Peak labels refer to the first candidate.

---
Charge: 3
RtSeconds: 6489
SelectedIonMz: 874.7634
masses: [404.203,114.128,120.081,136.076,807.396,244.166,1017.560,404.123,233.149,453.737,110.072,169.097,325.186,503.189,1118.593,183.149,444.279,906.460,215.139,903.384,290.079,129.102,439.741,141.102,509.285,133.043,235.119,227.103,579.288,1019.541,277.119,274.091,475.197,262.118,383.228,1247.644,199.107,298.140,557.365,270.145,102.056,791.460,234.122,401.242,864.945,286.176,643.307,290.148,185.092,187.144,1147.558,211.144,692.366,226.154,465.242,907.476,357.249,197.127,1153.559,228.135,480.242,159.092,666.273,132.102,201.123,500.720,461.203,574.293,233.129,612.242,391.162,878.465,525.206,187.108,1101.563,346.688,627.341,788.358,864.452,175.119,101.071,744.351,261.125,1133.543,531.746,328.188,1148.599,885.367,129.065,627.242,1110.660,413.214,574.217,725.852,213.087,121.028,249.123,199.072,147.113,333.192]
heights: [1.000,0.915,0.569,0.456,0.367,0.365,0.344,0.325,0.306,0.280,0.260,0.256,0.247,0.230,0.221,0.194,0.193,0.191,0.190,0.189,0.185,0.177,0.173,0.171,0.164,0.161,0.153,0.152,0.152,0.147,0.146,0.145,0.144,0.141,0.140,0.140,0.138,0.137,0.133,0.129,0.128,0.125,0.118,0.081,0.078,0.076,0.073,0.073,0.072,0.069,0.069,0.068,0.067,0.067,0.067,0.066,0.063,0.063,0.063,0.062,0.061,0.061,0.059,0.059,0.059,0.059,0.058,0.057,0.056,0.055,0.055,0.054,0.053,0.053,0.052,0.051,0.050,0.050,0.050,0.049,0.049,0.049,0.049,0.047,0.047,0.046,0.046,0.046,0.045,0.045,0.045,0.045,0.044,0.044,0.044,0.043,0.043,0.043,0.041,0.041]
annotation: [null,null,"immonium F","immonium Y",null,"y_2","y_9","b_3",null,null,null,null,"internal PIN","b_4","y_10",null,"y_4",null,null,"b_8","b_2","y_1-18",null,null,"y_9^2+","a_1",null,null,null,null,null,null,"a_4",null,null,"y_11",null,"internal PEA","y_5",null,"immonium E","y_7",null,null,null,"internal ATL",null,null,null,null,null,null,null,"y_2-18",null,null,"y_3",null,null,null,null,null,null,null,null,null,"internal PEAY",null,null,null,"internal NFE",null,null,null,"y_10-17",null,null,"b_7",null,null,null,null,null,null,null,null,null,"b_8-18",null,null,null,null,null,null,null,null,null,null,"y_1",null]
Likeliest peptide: C[Carbamidomethyl]ENVATLDPINFETPEAYISLPK at M+1
Chance of being right: 75%
Close rivals: C[Carbamidomethyl]ENVATLDPIN[Deamidated]FETPEAYISLPK - 15%
The 1 Da shift has two readings: isotope or deamidation.
Neutral mass: 2621.268 Da (M+1 peak)

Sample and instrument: The sample was prepared from Homo sapiens. Recorded for this sample: material: cerebrospinal fluid; method: label-free nanoLC-MS/MS, Q Exactive DDA Top12. Fragmentation method: HCD.